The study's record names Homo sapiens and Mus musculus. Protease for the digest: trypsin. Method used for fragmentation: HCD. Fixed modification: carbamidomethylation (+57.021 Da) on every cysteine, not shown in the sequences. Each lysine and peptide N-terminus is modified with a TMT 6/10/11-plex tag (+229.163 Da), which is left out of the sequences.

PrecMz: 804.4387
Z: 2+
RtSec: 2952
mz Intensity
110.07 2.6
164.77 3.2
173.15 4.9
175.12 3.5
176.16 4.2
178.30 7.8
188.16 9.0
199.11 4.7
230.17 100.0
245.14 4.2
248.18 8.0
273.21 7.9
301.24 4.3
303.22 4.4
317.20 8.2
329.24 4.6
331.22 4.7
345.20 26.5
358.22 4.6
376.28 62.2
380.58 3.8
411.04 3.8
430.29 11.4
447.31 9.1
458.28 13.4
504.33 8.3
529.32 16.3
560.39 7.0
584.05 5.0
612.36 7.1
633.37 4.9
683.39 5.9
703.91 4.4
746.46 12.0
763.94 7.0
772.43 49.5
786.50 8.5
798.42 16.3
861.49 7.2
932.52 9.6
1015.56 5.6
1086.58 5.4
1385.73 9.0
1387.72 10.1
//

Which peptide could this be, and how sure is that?
DLAM[Oxidation]ADLEQK
Match probability: 99%

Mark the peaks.
whole tag 230.17
a1 317.20
b1 345.20
y1 376.28
a2 430.29
b2 458.28
y2 504.33
b3 529.32
y3 633.37
b5-CH4SO 683.39
y4 746.46
precursor-CH4SO^2 772.43
b6-CH4SO 798.42
y5 861.49
y6 932.52
y7-CH4SO 1015.56

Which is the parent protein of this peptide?
TNF receptor-associated factor 2 (TRAF2, Q12933, Homo sapiens), residues 332 to 341 (shared; other genes: 1).

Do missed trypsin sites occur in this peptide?
The peptide contains none.